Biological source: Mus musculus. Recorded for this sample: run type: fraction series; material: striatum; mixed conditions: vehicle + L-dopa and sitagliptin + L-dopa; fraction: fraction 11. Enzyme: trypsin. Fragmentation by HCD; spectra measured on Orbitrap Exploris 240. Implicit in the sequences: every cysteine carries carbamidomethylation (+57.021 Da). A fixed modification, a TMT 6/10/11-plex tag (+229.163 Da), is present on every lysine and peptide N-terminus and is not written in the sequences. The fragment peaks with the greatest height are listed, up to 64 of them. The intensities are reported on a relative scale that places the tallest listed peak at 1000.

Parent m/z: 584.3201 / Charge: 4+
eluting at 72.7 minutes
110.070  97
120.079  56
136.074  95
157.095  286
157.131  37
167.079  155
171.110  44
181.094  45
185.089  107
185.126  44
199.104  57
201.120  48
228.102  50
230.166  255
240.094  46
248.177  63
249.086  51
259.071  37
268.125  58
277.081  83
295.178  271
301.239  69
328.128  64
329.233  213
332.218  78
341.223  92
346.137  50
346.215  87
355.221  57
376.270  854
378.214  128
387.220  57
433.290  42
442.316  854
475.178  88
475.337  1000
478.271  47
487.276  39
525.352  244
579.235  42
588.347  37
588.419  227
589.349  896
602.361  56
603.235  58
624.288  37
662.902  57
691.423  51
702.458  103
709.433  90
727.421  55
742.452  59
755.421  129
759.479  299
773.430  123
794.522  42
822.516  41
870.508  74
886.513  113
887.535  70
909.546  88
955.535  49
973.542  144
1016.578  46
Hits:
1. VLM(ox)PSLSPTM(ox)EQGNIVK 0.99
Molecular formula: C96[13C]8H178N22[15N]2O31S2
Calculated monoisotopic mass: 2333.2740 Da
Precursor error: -9.7 ppm
Backbone bonds with an ion: 13 of 16
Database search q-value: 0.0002
Source protein: Pyruvate dehydrogenase protein X component, mitochondrial (Pdhx, Q8BKZ9)
Protein's organism: Mus musculus
Neutral mass: 2333.251 Da
Stretches of unproven order: P4-S5, P8-M10
Fragment annotation: y2 at 475.337 | b3 at 589.349 | b2 at 442.316 | y1 at 376.270 | y5 at 759.479 | PS-CO internal at 157.095 | cleaved tag at 230.166 | b3-CH4SO at 525.352 | y3 at 588.419 | b1 at 329.233 | PS-H2O internal at 167.079 | b7 at 973.542 | b5-H2O at 755.421 | b5 at 773.430 | b6 at 886.513 | PS internal at 185.089 | y4 at 702.458 | b5-CH4SO at 709.433 | b7-CH4SO at 909.546 | PTM(ox)E internal at 475.178 | M(ox)E internal at 277.081 | y6-NH3 at 870.508 | y6 at 887.535 | a1 at 301.239 | PTM(ox)-H2O internal at 328.128 | y5-NH3 at 742.452 | PTM(ox)EQ internal at 603.235 | PT internal at 199.104 | TM(ox) internal at 249.086 | PTM(ox) internal at 346.137 | b7-H2O at 955.535 | SL internal at 201.120 | y7 at 1016.578 | PT-H2O internal at 181.094 | PT-CO internal at 171.110 | b6-CH4SO at 822.516 | M(ox)E-H2O internal at 259.071